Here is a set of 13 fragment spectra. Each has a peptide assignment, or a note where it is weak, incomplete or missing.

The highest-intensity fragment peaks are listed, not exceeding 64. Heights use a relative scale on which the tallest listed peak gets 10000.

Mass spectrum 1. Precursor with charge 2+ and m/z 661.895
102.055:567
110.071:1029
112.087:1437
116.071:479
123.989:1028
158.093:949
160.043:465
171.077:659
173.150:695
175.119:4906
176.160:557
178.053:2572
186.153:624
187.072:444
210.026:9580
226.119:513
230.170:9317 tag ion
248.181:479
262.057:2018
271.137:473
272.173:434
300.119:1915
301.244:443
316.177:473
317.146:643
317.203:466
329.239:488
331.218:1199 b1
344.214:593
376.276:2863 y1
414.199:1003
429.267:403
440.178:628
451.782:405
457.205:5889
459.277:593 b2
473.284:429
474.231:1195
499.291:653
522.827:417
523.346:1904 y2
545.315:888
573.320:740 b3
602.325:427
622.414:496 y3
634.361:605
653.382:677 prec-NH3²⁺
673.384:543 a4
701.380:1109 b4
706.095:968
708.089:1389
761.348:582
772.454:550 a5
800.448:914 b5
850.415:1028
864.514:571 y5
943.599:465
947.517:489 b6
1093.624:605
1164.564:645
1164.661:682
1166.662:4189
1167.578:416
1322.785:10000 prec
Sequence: (tmt)-TQNQVFK(tmt) 0.90
Bond coverage: 6 of 6
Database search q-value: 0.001

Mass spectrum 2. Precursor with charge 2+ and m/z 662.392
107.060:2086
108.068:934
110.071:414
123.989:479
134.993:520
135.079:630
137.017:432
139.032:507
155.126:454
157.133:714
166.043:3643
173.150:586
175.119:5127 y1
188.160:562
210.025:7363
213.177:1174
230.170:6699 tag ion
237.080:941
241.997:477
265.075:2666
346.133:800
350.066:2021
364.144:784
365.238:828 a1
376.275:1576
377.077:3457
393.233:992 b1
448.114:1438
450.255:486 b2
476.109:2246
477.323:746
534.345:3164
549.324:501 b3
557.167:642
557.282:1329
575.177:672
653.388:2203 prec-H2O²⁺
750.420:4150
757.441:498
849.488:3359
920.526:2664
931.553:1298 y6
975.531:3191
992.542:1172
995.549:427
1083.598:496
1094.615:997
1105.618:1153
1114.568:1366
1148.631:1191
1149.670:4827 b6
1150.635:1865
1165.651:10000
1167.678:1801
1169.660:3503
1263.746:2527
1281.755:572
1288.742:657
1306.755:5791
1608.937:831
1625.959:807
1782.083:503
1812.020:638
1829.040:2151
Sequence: (tmt)-YGVQK(tmt)DR 0.85; alternatively something else 0.15
Bond coverage: 4 of 6
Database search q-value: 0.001

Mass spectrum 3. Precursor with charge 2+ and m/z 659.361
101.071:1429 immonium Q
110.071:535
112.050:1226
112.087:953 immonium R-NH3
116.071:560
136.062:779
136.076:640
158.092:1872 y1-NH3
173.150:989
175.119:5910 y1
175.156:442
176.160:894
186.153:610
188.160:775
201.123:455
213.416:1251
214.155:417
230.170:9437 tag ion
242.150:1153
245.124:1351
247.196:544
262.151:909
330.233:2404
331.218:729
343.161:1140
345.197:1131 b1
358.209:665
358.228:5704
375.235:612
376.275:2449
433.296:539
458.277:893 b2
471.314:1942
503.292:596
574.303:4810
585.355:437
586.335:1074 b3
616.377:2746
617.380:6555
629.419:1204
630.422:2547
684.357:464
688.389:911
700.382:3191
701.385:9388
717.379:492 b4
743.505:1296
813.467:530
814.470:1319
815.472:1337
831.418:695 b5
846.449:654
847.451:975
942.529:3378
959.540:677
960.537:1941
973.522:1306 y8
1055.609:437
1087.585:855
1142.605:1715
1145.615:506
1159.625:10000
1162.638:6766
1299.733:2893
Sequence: (tmt)-DLQMNQALR 0.90
Bond coverage: 6 of 8
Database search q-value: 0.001

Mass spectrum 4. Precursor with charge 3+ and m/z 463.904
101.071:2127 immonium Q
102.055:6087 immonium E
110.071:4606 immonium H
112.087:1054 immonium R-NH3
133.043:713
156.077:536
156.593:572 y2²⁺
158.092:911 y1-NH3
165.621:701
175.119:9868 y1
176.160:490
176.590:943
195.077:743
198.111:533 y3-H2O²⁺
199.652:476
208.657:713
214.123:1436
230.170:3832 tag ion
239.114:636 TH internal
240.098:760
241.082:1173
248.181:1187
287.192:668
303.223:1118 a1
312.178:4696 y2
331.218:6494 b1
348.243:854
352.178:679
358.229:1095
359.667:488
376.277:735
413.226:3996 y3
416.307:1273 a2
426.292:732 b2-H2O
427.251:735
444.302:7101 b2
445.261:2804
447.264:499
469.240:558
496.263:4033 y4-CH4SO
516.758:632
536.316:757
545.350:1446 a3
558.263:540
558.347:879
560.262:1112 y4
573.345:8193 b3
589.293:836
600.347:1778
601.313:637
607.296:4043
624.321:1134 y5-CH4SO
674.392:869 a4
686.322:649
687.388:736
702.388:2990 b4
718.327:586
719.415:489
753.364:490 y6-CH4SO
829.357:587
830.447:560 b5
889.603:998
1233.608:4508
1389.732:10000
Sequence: (tmt)-TIEEQM(ox)THR 0.99
Bond coverage: 8 of 8
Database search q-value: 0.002

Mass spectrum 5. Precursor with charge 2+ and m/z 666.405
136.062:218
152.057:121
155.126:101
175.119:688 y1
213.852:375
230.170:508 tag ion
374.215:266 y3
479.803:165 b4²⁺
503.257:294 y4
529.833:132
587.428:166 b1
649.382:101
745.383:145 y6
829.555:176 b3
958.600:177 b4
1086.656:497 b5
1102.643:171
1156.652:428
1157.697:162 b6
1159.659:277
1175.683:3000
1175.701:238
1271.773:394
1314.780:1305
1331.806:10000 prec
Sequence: (tmt)-K(tmt)LEEQAR 0.90
Bond coverage: 5 of 6
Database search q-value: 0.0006

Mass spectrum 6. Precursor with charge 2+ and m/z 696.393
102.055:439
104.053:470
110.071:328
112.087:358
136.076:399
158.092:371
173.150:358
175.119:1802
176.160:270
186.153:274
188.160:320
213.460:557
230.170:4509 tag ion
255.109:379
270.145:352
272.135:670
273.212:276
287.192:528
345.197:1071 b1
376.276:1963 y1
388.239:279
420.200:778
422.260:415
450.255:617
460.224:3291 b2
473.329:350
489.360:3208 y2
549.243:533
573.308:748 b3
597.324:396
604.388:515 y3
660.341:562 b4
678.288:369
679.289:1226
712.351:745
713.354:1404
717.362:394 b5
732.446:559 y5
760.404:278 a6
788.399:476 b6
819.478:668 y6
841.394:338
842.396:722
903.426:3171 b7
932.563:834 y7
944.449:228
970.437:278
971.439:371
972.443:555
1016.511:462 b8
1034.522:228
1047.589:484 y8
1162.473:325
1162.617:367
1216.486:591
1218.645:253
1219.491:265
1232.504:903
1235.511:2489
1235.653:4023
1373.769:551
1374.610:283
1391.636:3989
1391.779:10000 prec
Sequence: (tmt)-DDLSGADIK(tmt) 0.99
Bond coverage: 8 of 8
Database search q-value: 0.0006

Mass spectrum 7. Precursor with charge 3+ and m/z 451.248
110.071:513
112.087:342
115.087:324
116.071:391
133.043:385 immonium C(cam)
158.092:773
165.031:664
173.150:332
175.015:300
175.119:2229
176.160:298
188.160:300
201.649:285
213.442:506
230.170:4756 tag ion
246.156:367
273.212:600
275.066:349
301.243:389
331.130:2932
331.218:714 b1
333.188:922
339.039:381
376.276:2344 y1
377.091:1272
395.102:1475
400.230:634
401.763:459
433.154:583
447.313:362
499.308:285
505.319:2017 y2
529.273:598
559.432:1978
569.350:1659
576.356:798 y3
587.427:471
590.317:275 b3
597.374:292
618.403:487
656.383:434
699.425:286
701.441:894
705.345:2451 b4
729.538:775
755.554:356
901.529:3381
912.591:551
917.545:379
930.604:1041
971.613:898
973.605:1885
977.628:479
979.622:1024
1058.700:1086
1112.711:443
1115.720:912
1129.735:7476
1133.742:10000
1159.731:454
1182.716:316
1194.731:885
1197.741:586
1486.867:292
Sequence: (tmt)-TVC(cam)DAAEK(tmt) 0.90
Bond coverage: 6 of 7
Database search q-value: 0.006

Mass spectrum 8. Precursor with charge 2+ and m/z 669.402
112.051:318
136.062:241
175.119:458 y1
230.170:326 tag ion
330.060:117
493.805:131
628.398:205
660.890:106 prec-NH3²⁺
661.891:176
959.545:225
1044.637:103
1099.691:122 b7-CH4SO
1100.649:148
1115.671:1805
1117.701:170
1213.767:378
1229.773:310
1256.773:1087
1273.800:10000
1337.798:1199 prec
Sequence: (tmt)-M(ox)K(tmt)ASGTLR 0.60; alternatively something else 0.40

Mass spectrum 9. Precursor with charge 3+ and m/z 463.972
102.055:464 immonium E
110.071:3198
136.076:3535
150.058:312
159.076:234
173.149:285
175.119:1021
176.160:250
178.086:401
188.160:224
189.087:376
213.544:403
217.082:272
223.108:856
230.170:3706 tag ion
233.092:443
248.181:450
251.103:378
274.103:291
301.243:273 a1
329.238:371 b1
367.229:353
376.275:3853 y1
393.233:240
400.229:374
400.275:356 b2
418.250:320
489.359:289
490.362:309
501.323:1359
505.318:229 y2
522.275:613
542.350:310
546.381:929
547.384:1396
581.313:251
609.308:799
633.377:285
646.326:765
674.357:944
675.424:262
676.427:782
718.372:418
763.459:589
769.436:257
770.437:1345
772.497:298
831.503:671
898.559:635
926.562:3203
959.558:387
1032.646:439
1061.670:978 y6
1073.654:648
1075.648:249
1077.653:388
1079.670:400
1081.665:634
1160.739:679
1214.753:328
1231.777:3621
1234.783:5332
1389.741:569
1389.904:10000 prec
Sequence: (tmt)-VAAGK(tmt)EK(tmt) 0.90
Bond coverage: 4 of 6
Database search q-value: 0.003

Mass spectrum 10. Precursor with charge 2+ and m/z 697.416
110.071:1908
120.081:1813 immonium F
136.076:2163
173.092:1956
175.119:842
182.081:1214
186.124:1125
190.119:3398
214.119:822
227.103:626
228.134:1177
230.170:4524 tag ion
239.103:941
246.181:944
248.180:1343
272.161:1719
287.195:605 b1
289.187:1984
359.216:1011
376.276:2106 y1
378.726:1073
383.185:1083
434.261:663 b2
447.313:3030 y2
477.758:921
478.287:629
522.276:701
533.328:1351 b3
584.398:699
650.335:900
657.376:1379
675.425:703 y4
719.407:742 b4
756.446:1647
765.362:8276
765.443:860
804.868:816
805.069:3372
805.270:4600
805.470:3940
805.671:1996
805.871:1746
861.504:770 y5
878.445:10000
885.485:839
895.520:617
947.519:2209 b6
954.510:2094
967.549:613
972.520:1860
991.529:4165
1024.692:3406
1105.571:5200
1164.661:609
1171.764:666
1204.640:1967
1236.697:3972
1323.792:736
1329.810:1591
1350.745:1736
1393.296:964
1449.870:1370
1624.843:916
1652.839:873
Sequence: (tmt)-GFVWLDAK(tmt) 0.90
Bond coverage: 6 of 7
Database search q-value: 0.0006

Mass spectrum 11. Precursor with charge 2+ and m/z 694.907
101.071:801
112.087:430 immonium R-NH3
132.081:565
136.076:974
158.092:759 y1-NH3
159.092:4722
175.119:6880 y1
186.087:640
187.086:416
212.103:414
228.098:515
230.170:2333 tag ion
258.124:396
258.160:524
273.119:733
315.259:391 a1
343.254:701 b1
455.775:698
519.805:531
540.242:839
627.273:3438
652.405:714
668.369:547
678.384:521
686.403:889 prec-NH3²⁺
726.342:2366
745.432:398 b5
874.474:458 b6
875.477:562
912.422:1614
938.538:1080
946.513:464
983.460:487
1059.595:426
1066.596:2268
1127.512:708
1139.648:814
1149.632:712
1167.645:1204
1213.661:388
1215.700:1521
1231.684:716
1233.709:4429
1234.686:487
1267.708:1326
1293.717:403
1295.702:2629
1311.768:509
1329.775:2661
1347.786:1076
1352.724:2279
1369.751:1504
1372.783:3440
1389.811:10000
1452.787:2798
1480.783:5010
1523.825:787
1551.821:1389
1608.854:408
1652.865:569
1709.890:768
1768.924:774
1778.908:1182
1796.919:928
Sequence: (tmt)-LSSEVEALRR 0.90
Bond coverage: 4 of 9
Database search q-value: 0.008

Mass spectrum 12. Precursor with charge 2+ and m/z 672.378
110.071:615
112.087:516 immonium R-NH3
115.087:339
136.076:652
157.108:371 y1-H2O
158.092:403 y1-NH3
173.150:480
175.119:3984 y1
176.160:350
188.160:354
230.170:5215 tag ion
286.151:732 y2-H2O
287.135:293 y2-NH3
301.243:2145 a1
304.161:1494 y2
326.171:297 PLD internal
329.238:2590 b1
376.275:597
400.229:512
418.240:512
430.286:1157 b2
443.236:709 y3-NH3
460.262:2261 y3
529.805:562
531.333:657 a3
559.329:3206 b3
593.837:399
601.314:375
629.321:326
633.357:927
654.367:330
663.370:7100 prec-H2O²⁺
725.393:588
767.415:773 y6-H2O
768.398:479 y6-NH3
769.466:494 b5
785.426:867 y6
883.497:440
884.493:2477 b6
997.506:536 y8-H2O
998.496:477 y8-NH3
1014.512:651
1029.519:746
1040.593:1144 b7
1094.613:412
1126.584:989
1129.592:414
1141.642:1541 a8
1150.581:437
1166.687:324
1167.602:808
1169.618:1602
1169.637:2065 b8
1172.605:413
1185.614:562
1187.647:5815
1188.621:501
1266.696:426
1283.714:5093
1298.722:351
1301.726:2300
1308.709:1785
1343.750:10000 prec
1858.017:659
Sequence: (tmt)-VTEPLDRER 0.99
Bond coverage: 7 of 8
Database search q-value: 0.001

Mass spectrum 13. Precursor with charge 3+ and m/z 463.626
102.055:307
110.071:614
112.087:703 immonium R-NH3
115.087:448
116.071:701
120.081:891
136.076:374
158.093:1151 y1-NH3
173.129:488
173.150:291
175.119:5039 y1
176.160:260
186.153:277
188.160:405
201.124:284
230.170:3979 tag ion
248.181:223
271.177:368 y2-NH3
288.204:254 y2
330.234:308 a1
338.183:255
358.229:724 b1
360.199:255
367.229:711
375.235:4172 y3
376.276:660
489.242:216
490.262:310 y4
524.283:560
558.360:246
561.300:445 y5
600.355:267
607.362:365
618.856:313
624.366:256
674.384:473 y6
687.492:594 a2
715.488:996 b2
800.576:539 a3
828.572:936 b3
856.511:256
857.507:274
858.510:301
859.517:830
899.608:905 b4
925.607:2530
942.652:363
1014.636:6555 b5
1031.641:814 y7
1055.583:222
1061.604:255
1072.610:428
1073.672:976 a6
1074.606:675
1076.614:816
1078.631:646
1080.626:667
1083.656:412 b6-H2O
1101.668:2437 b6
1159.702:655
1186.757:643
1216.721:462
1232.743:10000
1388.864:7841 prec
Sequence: (tmt)-QK(tmt)LADSLR 0.99
Bond coverage: 7 of 7
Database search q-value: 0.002

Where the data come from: Derived from Homo sapiens. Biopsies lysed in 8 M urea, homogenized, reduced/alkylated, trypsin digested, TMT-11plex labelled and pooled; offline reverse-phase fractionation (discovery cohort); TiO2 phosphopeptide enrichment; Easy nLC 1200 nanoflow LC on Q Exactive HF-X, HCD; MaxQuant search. The protease here was trypsin. The mass spectrometer was Q Exactive HF-X. Fragment m/z values are singly charged equivalents where a charge could be assigned, and as recorded otherwise.